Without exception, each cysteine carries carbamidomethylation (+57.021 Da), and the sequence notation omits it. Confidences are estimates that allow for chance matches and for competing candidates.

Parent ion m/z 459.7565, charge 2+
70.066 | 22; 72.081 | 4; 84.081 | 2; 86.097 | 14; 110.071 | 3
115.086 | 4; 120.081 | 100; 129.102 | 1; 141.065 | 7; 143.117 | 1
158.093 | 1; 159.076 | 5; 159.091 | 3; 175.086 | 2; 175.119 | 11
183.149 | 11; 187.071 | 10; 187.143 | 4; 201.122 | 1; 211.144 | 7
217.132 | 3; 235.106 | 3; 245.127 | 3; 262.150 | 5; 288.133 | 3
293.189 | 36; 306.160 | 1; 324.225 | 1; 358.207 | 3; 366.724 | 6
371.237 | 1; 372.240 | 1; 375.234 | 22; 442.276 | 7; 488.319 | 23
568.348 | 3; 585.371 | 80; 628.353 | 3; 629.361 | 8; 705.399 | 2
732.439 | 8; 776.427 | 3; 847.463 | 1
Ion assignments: 175.119 = y1 +R | 262.150 = y2 +S | 375.234 = y3 +L | 488.319 = y4 +I | 585.371 = y5 +P | 293.189 = y5^2 | 732.439 = y6 +F | 366.724 = y6^2 | 847.463 = y7 +D | 187.071 = b2 +AD | 158.093 = y1-17 | 245.127 = y2-17 | 358.207 = y3-17 | 568.348 = y5-17 | 159.076 = a2 | 183.149 = int. PI-28 | 201.122 = int. LS | 211.144 = int. PI | 324.225 = int. PIL | 70.066 = P immonium | 86.097 = L/I immonium | 120.081 = F immonium
Peptide candidates:
1. ADFPILSR, 99%
Formula: C42H67N11O12
Bond coverage: 7 of 7
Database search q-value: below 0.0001
Protein match: Cysteine desulfurase (RAM_14395, A0A9R0NVE9)
Precursor neutral mass: 917.498 Da

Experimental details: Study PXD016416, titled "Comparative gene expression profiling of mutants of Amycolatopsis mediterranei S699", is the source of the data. The sample is from Amycolatopsis mediterranei S699. Sample details: material: cells. The proteins had been digested by trypsin. Mass spectrometer used: Q Exactive.